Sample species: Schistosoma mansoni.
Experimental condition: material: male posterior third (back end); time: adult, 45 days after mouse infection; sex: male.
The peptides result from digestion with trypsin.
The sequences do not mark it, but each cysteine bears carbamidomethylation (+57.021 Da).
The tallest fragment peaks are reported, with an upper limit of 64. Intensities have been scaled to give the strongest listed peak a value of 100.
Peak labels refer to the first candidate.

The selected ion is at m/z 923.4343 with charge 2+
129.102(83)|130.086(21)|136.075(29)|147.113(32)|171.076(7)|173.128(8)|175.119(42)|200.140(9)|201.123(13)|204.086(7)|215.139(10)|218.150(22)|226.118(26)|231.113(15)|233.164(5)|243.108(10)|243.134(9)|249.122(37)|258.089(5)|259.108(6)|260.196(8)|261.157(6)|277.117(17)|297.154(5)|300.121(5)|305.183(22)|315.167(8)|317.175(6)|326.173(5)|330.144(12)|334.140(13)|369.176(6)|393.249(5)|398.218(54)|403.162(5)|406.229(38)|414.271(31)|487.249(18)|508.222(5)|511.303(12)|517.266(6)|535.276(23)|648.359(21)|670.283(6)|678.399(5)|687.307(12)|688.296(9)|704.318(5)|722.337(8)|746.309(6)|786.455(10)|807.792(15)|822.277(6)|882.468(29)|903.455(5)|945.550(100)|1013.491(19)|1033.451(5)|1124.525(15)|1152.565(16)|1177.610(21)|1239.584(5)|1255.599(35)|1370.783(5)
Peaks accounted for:
129.102 → y1-H2O
130.086 → y1-NH3
147.113 → y1
200.140 → y2-H2O
201.123 → y2-NH3
218.150 → y2
249.122 → a2
259.108 → b2-H2O
277.117 → b2
305.183 → y3
315.167 → internal ADK
330.144 → b3-H2O
334.140 → internal FAD
406.229 → y4
517.266 → y5-H2O
535.276 → y5
648.359 → y6
687.307 → b6-H2O
688.296 → b6-NH3
882.468 → y8
1013.491 → y9
1033.451 → b9-H2O
1124.525 → y10-NH3
1255.599 → y11
Best match: EFADKNQMSFIETSAK
Certainty: 99%
Monoisotopic mass: 1844.8615 Da
Bond coverage: 10 of 15
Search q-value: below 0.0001
Species: Schistosoma mansoni
Observed mass: 1844.854 Da
Stretches of unproven order: E1-F2, A3-K5, N6-Q7, S9-F10